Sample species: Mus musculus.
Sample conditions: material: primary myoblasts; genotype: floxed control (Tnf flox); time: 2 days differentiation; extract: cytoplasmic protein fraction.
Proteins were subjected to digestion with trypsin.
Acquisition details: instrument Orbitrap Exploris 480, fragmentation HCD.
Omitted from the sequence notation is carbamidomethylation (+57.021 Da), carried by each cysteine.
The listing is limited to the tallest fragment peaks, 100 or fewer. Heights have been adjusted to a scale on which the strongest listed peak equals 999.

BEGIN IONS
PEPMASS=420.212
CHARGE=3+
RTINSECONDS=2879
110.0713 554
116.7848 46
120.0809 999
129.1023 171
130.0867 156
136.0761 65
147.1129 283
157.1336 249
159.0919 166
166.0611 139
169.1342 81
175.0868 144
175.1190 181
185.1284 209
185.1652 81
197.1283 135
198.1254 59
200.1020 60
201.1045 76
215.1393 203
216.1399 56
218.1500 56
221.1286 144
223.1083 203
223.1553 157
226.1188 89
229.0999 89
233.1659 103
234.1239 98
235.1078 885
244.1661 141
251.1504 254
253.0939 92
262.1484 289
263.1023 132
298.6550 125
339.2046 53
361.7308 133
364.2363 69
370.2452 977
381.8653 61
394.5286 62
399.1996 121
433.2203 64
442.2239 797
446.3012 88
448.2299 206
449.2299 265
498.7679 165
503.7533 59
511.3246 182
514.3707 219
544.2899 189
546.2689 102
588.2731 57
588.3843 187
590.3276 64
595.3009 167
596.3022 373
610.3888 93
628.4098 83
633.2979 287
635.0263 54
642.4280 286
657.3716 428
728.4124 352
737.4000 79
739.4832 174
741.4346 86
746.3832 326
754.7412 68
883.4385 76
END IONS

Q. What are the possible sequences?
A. DFIHISFHDK, confident

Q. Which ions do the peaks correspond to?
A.
110.0713,Imm-H
120.0809,Imm-F
129.1023,y1-H2O
130.0867,y1-NH3
147.1129,y1
200.1020,y3^2+
235.1078,a2
263.1023,b2
364.2363,internal IHI
399.1996,y3
433.2203,y7-H2O^2+
442.2239,y7^2+
498.7679,y8^2+
546.2689,y4
633.2979,y5
746.3832,y6
883.4385,y7

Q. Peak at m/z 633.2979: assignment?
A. m/z 633.2979 is assigned as y5, that is, the last 5 residues (SFHDK), charge 1+.

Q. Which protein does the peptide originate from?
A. Diacylglycerol lipase-beta (Daglb, Q91WC9), residues 343 to 352.